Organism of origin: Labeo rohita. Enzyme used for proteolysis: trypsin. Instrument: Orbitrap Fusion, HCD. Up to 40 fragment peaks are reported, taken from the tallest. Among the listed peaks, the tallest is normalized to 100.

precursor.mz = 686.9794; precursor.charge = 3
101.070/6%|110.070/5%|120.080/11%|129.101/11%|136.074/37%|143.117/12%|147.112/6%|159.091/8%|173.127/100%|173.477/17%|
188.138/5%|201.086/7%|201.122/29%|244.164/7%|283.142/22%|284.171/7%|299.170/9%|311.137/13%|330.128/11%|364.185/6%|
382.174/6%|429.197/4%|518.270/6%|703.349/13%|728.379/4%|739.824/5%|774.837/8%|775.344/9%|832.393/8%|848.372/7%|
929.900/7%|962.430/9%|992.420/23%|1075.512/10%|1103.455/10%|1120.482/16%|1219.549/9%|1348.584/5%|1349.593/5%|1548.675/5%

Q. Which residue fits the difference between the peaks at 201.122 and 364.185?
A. Taking the difference yields 163.063, in agreement with tyrosine (Y), residue mass 163.063.

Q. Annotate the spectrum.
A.
101.070	imm Q
110.070	imm H
120.080	imm F
129.101	y1-H2O
136.074	imm Y
147.112	y1
173.127	a2
201.086	AE internal
201.122	b2
283.142	YF-CO internal
284.171	y2
311.137	YF internal
330.128	AEE internal
364.185	b3
382.174	YFA internal
429.197	AEEV internal
518.270	y4
703.349	y6
774.837	y13^2
775.344	y13^2 iso1
832.393	y7
848.372	y14^2
929.900	y15^2
992.420	y8
1103.455	y9-NH3
1120.482	y9
1219.549	y10
1348.584	y11
1349.593	y11 iso1
1548.675	y13

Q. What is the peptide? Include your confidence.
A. TVYFAEEVQC(+57.02)EGQSFHK
Conf.: 99%

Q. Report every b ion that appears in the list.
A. b2 and b3.